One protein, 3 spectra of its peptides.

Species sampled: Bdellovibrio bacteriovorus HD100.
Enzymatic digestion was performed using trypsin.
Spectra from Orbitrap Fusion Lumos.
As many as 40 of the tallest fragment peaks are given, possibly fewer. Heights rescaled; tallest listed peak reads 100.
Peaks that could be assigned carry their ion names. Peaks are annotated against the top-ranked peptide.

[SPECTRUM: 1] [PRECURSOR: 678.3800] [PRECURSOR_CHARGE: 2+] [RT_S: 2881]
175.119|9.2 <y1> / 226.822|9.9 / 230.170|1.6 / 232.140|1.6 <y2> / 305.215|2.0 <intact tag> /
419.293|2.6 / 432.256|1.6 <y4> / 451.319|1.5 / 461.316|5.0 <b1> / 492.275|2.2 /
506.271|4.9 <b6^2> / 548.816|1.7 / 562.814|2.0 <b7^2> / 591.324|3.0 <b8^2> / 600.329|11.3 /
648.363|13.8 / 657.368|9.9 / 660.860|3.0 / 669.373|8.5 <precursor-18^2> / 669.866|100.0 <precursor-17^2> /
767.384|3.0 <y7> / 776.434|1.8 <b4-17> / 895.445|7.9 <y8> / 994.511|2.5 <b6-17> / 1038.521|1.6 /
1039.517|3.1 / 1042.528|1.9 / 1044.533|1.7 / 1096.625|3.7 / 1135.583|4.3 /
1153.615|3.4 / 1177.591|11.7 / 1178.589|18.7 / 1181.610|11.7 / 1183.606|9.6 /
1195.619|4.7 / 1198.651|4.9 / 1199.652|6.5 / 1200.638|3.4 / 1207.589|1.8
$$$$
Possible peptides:
#1 [TMTpro]-RQFGMSIGR [high, 99%]

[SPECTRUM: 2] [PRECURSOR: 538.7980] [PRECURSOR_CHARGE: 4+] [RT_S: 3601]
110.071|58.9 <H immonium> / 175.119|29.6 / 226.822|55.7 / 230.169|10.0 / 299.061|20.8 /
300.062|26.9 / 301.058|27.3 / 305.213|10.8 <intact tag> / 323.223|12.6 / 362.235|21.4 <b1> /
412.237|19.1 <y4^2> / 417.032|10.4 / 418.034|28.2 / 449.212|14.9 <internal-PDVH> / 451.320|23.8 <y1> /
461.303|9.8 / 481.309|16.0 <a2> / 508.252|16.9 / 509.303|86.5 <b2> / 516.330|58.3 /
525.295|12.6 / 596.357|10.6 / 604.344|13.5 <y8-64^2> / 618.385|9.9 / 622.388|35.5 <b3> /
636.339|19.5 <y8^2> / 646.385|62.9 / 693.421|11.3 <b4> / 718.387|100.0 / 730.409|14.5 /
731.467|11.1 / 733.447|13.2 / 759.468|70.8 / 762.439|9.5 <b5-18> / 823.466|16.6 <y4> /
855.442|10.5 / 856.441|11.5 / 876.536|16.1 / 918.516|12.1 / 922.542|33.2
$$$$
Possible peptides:
#1 [TMTpro]-GFLASTPDVHPQM[Oxidation]K[TMTpro] [high, 99%]
Probable second peptide in the scan: [TMTpro]-GVGQIHPIFADR (3+), giving y1 175.12, b2 461.30, y4 508.25, b4 646.39, y6 718.39, b5 759.47, y7 855.44

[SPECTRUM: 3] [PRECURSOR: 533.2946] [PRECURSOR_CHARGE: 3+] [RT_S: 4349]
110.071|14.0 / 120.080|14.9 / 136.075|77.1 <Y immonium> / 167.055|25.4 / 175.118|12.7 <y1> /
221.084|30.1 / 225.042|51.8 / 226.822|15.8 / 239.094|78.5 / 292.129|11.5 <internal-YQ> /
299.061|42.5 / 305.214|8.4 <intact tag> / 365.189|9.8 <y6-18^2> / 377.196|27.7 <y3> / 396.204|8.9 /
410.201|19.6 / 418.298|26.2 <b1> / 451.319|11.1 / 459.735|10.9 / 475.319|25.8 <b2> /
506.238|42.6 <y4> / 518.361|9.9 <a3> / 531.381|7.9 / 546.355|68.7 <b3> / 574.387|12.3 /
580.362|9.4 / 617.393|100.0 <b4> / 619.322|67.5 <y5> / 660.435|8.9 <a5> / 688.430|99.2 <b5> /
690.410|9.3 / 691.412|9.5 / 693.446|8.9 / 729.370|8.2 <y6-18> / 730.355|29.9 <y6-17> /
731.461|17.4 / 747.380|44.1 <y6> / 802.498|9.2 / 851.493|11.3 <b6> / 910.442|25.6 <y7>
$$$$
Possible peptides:
#1 [TMTpro]-IGAAAYQLEAMR [high, 99%]

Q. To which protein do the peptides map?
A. Acyl-coenzyme A dehydrogenase (Bd2174, Q6ML47).

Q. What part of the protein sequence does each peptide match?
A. RQFGMSIGR (410-418), IGAAAYQLEAMR (429-440), GFLASTPDVHPQMK (570-583).

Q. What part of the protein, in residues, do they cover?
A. 35 of 816 residues covered (4%).